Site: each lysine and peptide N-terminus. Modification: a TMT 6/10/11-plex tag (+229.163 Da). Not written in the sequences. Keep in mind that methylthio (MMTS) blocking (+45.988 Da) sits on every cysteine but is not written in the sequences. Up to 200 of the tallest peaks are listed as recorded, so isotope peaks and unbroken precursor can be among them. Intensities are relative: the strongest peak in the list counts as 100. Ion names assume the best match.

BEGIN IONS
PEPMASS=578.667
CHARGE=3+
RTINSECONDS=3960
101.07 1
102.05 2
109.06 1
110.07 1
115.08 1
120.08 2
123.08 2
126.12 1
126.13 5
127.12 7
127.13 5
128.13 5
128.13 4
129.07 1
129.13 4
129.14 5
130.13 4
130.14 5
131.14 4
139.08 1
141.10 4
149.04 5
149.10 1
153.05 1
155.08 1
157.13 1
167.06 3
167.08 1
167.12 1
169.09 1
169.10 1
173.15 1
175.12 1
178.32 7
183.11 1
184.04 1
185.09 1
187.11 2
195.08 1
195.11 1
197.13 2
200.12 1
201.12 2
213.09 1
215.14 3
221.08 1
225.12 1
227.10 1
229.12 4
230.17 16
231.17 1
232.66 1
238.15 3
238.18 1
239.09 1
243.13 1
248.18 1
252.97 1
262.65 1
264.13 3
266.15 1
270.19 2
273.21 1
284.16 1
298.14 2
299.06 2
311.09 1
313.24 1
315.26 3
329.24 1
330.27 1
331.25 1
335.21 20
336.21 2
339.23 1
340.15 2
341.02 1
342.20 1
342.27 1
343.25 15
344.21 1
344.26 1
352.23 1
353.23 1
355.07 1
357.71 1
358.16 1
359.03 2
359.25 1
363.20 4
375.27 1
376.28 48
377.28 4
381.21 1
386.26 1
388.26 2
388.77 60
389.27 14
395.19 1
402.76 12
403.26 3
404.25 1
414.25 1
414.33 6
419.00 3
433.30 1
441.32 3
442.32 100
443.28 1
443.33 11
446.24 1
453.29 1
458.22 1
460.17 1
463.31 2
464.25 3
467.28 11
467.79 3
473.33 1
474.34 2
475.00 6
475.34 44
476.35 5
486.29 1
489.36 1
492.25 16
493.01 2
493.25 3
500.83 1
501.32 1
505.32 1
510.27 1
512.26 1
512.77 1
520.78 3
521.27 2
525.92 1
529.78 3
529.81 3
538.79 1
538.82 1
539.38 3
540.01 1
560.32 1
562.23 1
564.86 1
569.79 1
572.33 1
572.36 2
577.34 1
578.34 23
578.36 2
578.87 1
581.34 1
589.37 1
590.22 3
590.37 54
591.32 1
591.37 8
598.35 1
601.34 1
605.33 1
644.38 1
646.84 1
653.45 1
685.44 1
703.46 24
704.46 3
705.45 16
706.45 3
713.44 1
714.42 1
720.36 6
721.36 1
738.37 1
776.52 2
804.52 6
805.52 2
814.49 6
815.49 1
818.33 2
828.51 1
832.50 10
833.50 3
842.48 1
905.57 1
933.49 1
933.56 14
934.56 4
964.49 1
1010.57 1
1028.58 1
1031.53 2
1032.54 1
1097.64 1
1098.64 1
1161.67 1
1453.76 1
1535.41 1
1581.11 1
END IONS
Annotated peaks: 376.28 is y1; 475.34 is y2; 238.18 is y2^2+; 590.37 is y3; 703.46 is y4; 352.23 is y4^2+; 832.50 is y5; 646.84 is y9^2+; 343.25 is b1; 442.32 is b2; 539.38 is b3; 1031.53 is b7; 359.25 is y1-NH3; 572.36 is y3-H2O; 685.44 is y4-H2O; 814.49 is y5-H2O; 1097.64 is y8-H3PO4; 705.45 is b5-H3PO4; 804.52 is b6-H3PO4; 933.56 is b7-H3PO4; 1161.67 is b9-H3PO4; 315.26 is a1; 414.33 is a2; 167.12 is int(PP-CO); 195.11 is int(PP); 197.13 is int(VP); 201.12 is int(VE-CO); 215.14 is int(EL-CO); 225.12 is int(EL-H2O); 229.12 is int(VE); 243.13 is int(EL); 340.15 is int(ELD-H2O); 342.20 is int(VEL); 358.16 is int(ELD); 590.22 is int(PPS[+79.9663]VE); 102.05 is E immonium; 230.17 is whole tag; 126.12 is reporter; 126.13 is reporter; 127.12 is reporter; 127.13 is reporter; 128.13 is reporter; 128.13 is reporter; 129.13 is reporter; 129.14 is reporter; 130.13 is reporter; 130.14 is reporter; 131.14 is reporter; 231.17 is whole tag isotope; 344.26 is b1 isotope; 377.28 is y1 isotope; 443.33 is b2 isotope; 476.35 is y2 isotope; 591.37 is y3 isotope; 704.46 is y4 isotope; 706.45 is b5-H3PO4 isotope; 805.52 is b6-H3PO4 isotope; 815.49 is y5-H2O isotope; 833.50 is y5 isotope; 934.56 is b7-H3PO4 isotope; 1032.54 is b7 isotope; 1098.64 is y8-H3PO4 isotope
Best match: LVPPS[+79.9663]VELDVK
Confidence: secure
Mods: phosphorylation on S5; Molecular formula: C71[13C]8H135N14[15N]2O24P; Monoisotopic mass: 1732.9782 Da; Bond coverage: 8 of 10; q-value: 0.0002; Source protein: Titin (Ttn, A2ASS6); Location: 19294-19304; Taxon: Mus musculus; Precursor neutral mass: 1732.979 Da; Order taken from the database: P4-V6

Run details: The sample was taken from Mus musculus. Experimental condition: strain: C57BL/6J; material: quadriceps muscle; extract: TiO2 phosphopeptide enrichment (acetyl-lysine flow-through); sex: male; mixed groups: young, aged, aged + Corylin, pooled reference. Cleavage enzyme: trypsin. Data acquired on Orbitrap Fusion Lumos.